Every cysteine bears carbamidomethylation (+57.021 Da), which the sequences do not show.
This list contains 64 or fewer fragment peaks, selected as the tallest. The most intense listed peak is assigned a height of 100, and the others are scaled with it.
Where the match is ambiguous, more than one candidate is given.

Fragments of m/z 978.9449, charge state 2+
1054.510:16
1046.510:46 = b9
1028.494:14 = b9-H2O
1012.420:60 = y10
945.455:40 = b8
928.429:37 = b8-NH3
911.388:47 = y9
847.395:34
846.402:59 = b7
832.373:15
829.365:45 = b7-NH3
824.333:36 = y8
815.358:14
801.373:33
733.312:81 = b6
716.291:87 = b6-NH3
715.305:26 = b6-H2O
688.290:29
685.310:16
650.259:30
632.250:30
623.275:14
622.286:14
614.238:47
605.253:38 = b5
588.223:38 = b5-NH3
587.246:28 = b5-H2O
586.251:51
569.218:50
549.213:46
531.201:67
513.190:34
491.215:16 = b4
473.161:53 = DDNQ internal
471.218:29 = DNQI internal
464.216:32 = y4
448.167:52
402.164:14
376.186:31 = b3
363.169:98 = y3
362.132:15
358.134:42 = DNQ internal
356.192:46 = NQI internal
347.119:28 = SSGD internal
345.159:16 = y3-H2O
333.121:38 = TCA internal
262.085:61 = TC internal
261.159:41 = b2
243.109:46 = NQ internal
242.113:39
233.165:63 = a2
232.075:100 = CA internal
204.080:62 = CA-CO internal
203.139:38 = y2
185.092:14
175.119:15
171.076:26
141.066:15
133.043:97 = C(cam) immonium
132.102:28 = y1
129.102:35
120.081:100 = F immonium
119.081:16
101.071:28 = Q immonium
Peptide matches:
1. FLDDNQIVTSSGDTTCAL: 0.99
Chemical formula: C81H129N21O33S | Theoretical neutral mass: 1955.8782 Da | Error: -1.5 ppm

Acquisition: organism=Homo sapiens. Sample details: strain: primary erythroid progenitor (CFU-E) cells; material: whole cell lysate; clinical group: healthy donor; treatment: unstimulated, growth factor deprived; method: label-free LC-MS/MS, Q Exactive. The experiment used HCD for fragmentation.